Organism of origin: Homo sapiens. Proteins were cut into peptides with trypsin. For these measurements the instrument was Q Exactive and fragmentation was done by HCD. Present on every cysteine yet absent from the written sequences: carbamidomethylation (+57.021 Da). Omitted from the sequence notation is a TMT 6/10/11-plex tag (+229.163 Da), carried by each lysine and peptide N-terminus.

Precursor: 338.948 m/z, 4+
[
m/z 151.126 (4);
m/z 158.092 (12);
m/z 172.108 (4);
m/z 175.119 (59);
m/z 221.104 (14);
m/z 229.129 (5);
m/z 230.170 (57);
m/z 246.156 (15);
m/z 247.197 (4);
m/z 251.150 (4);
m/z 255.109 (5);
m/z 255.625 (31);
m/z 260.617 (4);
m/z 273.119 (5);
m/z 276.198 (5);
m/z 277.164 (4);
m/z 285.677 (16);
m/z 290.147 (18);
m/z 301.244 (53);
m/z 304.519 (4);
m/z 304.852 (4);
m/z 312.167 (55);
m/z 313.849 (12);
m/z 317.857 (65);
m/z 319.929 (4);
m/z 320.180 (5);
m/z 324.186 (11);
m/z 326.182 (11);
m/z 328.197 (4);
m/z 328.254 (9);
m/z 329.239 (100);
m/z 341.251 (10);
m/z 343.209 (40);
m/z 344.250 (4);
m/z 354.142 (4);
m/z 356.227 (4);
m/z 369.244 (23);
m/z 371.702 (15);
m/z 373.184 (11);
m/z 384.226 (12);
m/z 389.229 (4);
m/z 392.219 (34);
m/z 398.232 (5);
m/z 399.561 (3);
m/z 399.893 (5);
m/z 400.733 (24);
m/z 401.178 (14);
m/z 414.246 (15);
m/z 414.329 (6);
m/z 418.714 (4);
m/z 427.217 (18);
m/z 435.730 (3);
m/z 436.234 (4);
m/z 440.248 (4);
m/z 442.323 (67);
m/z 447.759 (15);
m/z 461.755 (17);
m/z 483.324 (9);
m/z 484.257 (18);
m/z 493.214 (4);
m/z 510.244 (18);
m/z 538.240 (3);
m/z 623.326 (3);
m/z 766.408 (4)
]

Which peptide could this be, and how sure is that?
{"RPQGDRAPAR": "99%"}

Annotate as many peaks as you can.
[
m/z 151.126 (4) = n/a;
m/z 158.092 (12) = y1-NH3;
m/z 172.108 (4) = y3(2+);
m/z 175.119 (59) = y1;
m/z 221.104 (14) = n/a;
m/z 229.129 (5) = y6(3+);
m/z 230.170 (57) = tag ion;
m/z 246.156 (15) = y2;
m/z 247.197 (4) = n/a;
m/z 251.150 (4) = n/a;
m/z 255.109 (5) = n/a;
m/z 255.625 (31) = n/a;
m/z 260.617 (4) = n/a;
m/z 273.119 (5) = n/a;
m/z 276.198 (5) = n/a;
m/z 277.164 (4) = y5-NH3(2+);
m/z 285.677 (16) = y5(2+);
m/z 290.147 (18) = n/a;
m/z 301.244 (53) = n/a;
m/z 304.519 (4) = n/a;
m/z 304.852 (4) = n/a;
m/z 312.167 (55) = n/a;
m/z 313.849 (12) = b6(3+);
m/z 317.857 (65) = n/a;
m/z 319.929 (4) = n/a;
m/z 320.180 (5) = n/a;
m/z 324.186 (11) = n/a;
m/z 326.182 (11) = y3-NH3;
m/z 328.197 (4) = n/a;
m/z 328.254 (9) = n/a;
m/z 329.239 (100) = n/a;
m/z 341.251 (10) = n/a;
m/z 343.209 (40) = y3;
m/z 344.250 (4) = n/a;
m/z 354.142 (4) = n/a;
m/z 356.227 (4) = n/a;
m/z 369.244 (23) = n/a;
m/z 371.702 (15) = y7(2+);
m/z 373.184 (11) = n/a;
m/z 384.226 (12) = n/a;
m/z 389.229 (4) = n/a;
m/z 392.219 (34) = b5(2+);
m/z 398.232 (5) = n/a;
m/z 399.561 (3) = n/a;
m/z 399.893 (5) = n/a;
m/z 400.733 (24) = n/a;
m/z 401.178 (14) = n/a;
m/z 414.246 (15) = y4;
m/z 414.329 (6) = n/a;
m/z 418.714 (4) = n/a;
m/z 427.217 (18) = y8-NH3(2+);
m/z 435.730 (3) = y8(2+);
m/z 436.234 (4) = y8(2+)+i;
m/z 440.248 (4) = n/a;
m/z 442.323 (67) = n/a;
m/z 447.759 (15) = n/a;
m/z 461.755 (17) = b6-NH3(2+);
m/z 483.324 (9) = b2;
m/z 484.257 (18) = y9(2+);
m/z 493.214 (4) = n/a;
m/z 510.244 (18) = n/a;
m/z 538.240 (3) = n/a;
m/z 623.326 (3) = n/a;
m/z 766.408 (4) = b5-NH3
]

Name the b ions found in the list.
b2, b5 and b6.